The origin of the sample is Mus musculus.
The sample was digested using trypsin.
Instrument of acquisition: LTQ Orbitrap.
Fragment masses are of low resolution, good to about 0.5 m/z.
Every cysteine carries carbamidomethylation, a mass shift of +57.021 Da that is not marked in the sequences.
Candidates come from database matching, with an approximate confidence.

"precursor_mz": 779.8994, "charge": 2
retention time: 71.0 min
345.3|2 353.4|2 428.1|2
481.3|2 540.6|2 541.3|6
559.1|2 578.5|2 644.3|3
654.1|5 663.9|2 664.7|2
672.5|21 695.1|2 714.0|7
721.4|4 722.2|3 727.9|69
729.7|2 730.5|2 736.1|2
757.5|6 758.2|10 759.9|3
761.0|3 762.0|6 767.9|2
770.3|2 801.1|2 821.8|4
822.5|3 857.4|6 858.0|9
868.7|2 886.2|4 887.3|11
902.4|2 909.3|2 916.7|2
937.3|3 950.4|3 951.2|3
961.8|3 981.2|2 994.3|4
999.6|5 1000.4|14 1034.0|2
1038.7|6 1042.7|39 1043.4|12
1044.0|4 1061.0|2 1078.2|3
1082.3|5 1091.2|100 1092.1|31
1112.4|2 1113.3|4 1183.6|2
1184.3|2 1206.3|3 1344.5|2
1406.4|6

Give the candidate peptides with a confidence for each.
TICAILENYQAEK(+6) - confident, 99%

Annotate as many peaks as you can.
y4: 481.3
y6: 758.2
y7: 887.3
y8: 1000.4
b5: 559.1
b10: 1206.3
b12: 1406.4
b4-H2O: 428.1
b5-H2O: 541.3
b6-H2O: 654.1
b6 or y11 2+: 672.5